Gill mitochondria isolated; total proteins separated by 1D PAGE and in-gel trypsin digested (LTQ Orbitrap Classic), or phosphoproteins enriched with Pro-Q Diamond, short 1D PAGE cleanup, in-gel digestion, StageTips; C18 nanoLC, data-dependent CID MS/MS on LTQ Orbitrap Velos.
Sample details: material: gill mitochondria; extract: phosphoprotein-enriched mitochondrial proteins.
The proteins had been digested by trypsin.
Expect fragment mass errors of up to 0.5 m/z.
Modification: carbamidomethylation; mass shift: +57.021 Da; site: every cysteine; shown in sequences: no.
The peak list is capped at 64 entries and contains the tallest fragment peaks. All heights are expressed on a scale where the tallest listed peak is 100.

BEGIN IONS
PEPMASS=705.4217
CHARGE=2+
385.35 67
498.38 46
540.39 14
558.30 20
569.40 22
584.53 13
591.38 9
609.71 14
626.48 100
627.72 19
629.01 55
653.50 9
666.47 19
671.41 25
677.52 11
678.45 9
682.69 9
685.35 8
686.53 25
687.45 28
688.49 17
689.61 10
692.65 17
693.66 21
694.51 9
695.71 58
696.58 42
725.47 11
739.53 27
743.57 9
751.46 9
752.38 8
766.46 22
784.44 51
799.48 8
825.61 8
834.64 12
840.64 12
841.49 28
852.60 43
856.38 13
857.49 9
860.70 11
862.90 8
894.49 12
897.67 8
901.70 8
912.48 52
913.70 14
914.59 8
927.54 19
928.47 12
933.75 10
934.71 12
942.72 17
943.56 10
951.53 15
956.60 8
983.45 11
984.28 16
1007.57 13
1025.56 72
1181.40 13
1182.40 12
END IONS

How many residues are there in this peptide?
Residues: 13.

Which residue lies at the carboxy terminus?
Arginine [R].

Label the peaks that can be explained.
ion	m/z
y3 +PLR	385.35
y4 +L	498.38
y5 +A	569.40
y6 +G	626.48
y7 +L	739.53
y8 +L	852.60
y9 +V	951.53
y11²⁺ +ET	591.38
b5	558.30
b6 +L	671.41
b7 +L	784.44
b8 +G	841.49
b9 +A	912.48
b10 +L	1025.56
b5-H2O	540.39
b7-H2O	766.46
b9-H2O	894.49
b10-H2O	1007.57

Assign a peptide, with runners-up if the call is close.
IDETVLLGALPLR (99%)

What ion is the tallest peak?
m/z 626.48 = y6; the last 6 residues (GALPLR), charge 1+.